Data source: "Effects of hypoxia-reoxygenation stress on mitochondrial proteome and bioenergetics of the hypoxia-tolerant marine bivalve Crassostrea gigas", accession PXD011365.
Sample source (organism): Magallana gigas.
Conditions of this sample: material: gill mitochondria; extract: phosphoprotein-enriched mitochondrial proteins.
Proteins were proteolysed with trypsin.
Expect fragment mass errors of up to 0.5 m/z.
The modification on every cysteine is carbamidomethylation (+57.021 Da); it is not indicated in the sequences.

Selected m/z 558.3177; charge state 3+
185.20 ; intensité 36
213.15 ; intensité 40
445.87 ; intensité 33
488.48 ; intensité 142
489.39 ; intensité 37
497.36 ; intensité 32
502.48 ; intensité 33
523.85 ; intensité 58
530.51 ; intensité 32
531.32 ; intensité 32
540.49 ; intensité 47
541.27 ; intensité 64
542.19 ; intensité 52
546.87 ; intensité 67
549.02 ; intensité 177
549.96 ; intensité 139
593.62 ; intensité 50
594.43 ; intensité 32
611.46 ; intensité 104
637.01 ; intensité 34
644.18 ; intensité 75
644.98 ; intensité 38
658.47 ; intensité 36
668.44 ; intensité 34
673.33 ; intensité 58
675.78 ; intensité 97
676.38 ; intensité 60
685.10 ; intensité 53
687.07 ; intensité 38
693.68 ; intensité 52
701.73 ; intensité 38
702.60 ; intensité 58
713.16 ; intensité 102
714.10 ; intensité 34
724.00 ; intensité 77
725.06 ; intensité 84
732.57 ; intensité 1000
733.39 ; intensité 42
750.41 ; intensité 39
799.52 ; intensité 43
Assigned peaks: y4 (488.48), y6 (658.47), y15++ (702.60), b6 (497.36), b15++ (637.01), b13-H2O++ (549.02), y4 isotope (489.39)
Leading candidate: VGIVGAGMTGATVASLLR (0.90)
Modified residues: none | Intensity explained: 16% | Cleavages seen: 5 of 17 | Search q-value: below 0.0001 | Neutral mass: 1671.931 Da